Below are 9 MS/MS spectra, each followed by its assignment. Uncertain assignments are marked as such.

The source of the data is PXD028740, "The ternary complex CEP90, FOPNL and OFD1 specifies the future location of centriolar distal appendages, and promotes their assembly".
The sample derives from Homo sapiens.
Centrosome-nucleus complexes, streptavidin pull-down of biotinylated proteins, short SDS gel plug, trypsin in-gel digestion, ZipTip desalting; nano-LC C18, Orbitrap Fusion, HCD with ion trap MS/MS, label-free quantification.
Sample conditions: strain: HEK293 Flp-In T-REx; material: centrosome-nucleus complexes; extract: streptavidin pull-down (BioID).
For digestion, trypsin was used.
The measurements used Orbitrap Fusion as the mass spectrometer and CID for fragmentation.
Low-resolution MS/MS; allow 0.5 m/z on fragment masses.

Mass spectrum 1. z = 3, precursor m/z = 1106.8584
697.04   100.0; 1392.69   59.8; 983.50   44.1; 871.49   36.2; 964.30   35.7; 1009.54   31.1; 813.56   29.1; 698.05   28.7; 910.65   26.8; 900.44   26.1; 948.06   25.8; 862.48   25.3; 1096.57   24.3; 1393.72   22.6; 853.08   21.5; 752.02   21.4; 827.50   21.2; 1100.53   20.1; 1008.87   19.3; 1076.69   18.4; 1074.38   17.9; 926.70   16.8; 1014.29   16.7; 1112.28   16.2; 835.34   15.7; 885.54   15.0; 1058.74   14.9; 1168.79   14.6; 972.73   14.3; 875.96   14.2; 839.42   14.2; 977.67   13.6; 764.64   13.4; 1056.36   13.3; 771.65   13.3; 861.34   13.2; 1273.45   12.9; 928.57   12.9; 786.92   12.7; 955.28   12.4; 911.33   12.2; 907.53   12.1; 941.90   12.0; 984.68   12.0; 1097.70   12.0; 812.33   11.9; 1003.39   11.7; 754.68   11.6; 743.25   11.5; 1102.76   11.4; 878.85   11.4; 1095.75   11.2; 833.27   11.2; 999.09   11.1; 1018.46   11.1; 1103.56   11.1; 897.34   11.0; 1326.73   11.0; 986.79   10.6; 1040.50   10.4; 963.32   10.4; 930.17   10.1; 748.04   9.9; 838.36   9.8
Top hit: no reliable match
Measured neutral mass: 3317.553 Da

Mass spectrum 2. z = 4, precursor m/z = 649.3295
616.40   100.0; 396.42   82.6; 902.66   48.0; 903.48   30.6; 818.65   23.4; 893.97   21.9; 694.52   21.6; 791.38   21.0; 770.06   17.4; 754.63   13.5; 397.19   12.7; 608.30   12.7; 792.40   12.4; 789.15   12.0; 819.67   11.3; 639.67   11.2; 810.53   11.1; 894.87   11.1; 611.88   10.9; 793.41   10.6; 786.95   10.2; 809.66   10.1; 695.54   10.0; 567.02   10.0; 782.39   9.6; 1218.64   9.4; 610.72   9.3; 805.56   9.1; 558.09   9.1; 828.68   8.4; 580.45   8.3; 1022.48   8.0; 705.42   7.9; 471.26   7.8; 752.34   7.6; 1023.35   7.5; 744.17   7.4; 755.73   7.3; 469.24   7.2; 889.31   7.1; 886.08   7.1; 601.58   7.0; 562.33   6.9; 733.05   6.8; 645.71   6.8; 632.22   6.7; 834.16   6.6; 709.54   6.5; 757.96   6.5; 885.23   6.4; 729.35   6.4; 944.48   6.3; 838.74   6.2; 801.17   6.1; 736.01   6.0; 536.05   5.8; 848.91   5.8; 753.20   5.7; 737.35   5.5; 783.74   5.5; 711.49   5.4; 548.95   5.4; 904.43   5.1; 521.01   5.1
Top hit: KETTSGTSTEPVKN[+0.9840]SSPAPPQPAPGK
Probability: 0.80
Alternative assignments: none found
Measured neutral mass: 2593.289 Da
Fragment matches: 469.24 y5, 694.52 y7, 791.38 y8, 396.42 y8++, 786.95 y16++, 705.42 b7, 1022.48 b10, 1218.64 b12, 818.65 b16++, 902.66 b18++, 809.66 b16-H2O++, 695.54 y7 isotope

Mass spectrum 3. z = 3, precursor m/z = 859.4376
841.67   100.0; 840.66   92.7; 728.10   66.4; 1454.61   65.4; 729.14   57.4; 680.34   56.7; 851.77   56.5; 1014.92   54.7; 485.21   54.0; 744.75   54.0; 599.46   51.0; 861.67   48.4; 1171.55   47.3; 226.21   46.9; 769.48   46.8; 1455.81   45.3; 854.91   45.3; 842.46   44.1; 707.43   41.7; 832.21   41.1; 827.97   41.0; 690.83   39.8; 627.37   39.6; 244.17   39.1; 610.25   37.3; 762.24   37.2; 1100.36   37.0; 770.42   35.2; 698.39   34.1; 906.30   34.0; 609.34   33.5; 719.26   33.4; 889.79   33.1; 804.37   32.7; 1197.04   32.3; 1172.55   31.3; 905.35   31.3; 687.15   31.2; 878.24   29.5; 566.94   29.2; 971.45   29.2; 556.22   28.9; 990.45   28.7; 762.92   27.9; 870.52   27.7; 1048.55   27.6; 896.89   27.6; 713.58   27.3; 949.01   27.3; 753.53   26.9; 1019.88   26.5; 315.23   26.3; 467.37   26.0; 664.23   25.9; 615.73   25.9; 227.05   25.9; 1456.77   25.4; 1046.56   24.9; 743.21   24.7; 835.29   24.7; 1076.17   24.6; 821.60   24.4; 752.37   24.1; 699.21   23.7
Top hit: ATAAAVAAAAQPQPSVAETYYQTAPK
Probability: 0.99
Alternative assignments: none found
Mods: none; Formula: C114H178N30O38; Precursor error: -0.3 ppm; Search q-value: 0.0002; Protein match: Zinc finger RNA-binding protein (ZFR, Q96KR1); Measured neutral mass: 2575.291 Da
Fragment matches: 315.23 y3, 707.43 y6, 870.52 y7, 971.45 y8, 1171.55 y10, 1454.61 y13, 728.10 y13++, 840.66 y15++, 1046.56 y20++, 485.21 b6, 556.22 b7, 627.37 b8, 698.39 b9, 769.48 b10, 610.25 b14++, 226.21 y2-H2O, 467.37 b6-H2O, 609.34 b8-H2O, 680.34 b9-H2O, 752.37 b10-NH3, 244.17 y2 or b3, 1172.55 y10 isotope, 1455.81 y13 isotope

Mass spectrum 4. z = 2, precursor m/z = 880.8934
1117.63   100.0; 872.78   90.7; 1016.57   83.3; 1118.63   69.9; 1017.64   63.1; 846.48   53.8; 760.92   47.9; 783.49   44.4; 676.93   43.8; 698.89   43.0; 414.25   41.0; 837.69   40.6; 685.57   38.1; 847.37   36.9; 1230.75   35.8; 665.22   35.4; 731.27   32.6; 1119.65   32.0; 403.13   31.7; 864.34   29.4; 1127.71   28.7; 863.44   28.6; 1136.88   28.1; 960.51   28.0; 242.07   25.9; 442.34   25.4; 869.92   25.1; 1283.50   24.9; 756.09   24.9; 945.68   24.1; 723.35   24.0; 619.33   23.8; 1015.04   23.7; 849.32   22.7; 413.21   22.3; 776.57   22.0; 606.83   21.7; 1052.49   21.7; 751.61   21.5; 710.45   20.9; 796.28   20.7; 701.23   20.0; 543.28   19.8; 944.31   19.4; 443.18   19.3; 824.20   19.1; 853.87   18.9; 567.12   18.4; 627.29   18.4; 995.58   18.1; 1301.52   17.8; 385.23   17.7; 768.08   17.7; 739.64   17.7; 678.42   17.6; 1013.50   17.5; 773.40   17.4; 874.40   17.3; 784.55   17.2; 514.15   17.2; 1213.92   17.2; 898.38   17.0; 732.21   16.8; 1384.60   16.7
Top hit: ESNNQQAAATQSPGDSR
Probability: 0.25
Alternative assignments: none found
Measured neutral mass: 1759.772 Da
Fragment matches: 847.37 y8, 701.23 b6, 1230.75 b12, 1384.60 b14, 514.15 y5-NH3, 872.78 precursor-NH3++

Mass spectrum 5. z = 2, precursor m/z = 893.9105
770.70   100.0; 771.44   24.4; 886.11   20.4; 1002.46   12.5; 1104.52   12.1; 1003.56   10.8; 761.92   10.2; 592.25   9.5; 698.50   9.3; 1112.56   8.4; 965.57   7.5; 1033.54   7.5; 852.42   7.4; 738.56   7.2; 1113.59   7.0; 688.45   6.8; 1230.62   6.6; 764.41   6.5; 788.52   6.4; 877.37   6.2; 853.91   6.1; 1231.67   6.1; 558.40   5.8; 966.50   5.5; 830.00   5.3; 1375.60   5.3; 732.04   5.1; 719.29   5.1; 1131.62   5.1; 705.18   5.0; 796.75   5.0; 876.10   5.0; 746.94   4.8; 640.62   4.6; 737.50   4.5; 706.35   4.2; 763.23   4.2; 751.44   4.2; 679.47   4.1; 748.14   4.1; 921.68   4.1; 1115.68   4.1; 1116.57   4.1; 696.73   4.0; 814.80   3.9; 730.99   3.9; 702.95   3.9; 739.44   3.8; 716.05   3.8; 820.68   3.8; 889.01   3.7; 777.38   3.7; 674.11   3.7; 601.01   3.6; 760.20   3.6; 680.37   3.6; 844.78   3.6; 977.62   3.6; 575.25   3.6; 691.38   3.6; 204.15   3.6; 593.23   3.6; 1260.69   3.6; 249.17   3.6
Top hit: QNGQVM[+15.9949]NITNSGHENK
Probability: 0.95
Alternative assignments: none found
Mods: oxidation on M6; Formula: C70H115N25O28S; Precursor error: +0.0 ppm; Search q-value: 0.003; Protein match: Breast cancer type 1 susceptibility protein (BRCA1, P38398); Measured neutral mass: 1785.806 Da
Fragment matches: 830.00 y15++, 788.52 b7, 1002.46 b9, 1116.57 b10, 771.44 b7-NH3

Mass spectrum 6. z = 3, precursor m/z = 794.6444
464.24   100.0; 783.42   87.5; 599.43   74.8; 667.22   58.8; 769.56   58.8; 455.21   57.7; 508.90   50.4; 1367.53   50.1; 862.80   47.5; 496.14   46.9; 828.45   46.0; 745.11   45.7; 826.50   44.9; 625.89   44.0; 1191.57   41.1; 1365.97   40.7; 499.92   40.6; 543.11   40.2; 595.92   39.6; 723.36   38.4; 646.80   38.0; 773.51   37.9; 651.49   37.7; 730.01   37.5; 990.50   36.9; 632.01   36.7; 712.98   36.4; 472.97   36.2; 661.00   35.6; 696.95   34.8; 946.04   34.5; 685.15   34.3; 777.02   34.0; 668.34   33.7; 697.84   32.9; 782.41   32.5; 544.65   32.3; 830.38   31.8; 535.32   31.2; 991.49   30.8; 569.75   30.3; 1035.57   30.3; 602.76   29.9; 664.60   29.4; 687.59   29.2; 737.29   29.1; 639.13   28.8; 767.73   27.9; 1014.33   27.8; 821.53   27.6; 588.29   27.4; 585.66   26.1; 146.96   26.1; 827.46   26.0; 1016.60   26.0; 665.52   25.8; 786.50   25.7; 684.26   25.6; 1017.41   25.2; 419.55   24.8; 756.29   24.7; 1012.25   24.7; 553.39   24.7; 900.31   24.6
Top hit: QHMDSSTSAASSSNYC[+57.0215]NQMM[+15.9949]K isolated at M+1
Probability: 0.25
Alternative assignments: QHMDSSTSAASSSN[+0.9840]YC[+57.0215]NQMM[+15.9949]K [0.10]
Measured neutral mass: 2380.911 Da (M+1 peak)
Fragment matches for the leading candidate: 146.96 y1, 553.39 y4, 667.22 y5, 990.50 y7, 1191.57 y9, 599.43 b5, 1016.60 b10, 508.90 b10++, 595.92 b12++, 535.32 y4-H2O, 687.59 b14-H2O++, 668.34 y5 isotope

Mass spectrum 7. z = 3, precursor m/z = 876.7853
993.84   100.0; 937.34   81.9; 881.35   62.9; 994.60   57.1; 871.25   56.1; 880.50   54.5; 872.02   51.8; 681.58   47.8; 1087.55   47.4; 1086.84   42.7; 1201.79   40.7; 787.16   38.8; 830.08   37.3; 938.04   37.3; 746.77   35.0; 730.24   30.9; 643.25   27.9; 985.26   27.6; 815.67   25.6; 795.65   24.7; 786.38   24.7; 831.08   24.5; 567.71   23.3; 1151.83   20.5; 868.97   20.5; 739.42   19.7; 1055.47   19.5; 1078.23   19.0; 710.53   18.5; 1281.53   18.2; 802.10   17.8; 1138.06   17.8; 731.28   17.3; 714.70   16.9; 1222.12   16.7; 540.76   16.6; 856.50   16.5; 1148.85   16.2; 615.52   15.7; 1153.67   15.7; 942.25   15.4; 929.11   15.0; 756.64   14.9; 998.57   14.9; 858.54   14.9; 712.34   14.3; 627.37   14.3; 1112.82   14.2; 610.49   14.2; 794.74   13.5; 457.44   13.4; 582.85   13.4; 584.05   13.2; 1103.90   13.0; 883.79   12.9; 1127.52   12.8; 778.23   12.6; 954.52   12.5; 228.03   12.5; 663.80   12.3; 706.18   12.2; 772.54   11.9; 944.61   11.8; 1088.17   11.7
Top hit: INTQWLLTSGTTEANAWKSTLVGH
Probability: 0.90
Alternative assignments: none found
Mods: none; Formula: C117H182N32O37; Precursor error: -0.1 ppm; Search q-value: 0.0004; Protein match: Streptavidin (P22629); Measured neutral mass: 2627.334 Da
Fragment matches: 998.57 y9, 1112.82 y10, 786.38 y15++, 830.08 y16++, 880.50 y17++, 937.34 y18++, 993.84 y19++, 1086.84 y20++, 228.03 b2, 457.44 b4, 643.25 b5, 944.61 b17++, 739.42 b6-NH3

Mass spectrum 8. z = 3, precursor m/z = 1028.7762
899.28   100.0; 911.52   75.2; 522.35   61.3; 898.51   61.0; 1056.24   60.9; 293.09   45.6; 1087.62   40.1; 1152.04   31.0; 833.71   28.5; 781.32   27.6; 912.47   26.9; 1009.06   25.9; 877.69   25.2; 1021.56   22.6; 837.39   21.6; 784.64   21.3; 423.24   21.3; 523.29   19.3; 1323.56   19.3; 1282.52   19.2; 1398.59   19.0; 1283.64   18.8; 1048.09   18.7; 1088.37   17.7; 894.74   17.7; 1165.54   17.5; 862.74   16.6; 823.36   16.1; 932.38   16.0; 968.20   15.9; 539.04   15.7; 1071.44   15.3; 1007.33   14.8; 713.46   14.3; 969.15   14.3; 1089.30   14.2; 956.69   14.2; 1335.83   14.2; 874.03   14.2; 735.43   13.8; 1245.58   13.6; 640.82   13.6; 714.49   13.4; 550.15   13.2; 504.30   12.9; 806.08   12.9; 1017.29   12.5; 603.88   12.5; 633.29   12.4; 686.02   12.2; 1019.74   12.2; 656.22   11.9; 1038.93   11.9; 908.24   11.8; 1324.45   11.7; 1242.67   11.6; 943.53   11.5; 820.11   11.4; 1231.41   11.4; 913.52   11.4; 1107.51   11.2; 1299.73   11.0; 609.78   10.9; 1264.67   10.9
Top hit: HSVVVPYEPPEVGSDC[+57.0215]TTIHYNYM[+15.9949]C[+57.0215]N
Probability: 0.85
Alternative assignments: none found
Mods: carbamidomethylation on C16, oxidation on M24 and carbamidomethylation on C25; Formula: C133H194N34O45S3; Precursor error: -1.0 ppm; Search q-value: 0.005; Protein match: Cellular tumor antigen p53 (TP53, P04637); Measured neutral mass: 3083.307 Da
Fragment matches: 293.09 y2, 1017.29 y7, 1231.41 y9, 1038.93 y17++, 1087.62 y18++, 1152.04 y19++, 423.24 b4, 522.35 b5, 911.52 b8, 504.30 b5-H2O, 523.29 b5 isotope, 912.47 b8 isotope

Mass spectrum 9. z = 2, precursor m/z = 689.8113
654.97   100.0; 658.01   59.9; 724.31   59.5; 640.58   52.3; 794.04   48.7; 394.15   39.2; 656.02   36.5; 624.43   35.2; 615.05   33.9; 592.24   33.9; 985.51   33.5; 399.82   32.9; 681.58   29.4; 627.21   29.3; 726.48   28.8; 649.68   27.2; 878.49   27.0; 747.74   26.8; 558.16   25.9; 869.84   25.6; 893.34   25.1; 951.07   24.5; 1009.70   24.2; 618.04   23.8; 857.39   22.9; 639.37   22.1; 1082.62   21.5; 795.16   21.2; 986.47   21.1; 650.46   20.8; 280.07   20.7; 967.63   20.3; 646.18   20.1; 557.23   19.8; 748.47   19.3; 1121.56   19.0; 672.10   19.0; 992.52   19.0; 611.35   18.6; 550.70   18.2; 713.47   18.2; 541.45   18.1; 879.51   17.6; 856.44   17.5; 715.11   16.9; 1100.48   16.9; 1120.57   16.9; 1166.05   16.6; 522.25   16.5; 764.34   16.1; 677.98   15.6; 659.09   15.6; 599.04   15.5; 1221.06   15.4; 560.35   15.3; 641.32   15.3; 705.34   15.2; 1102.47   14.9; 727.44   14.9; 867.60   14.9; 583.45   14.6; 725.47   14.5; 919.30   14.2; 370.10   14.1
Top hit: EEELKDIQNM[+15.9949]N
Probability: 0.98
Alternative assignments: none found
Mods: oxidation on M10; Formula: C55H91N15O24S; Precursor error: -0.1 ppm; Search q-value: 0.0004; Protein match: Kinectin (KTN1, Q86UP2); Measured neutral mass: 1377.608 Da
Fragment matches: 280.07 y2, 394.15 y3, 522.25 y4, 878.49 y7, 1120.57 y9, 857.39 b7, 985.51 b8, 370.10 b3-H2O, 611.35 b5-H2O, 726.48 b6-H2O, 967.63 b8-H2O, 727.44 b6-H2O isotope, 879.51 y7 isotope, 986.47 b8 isotope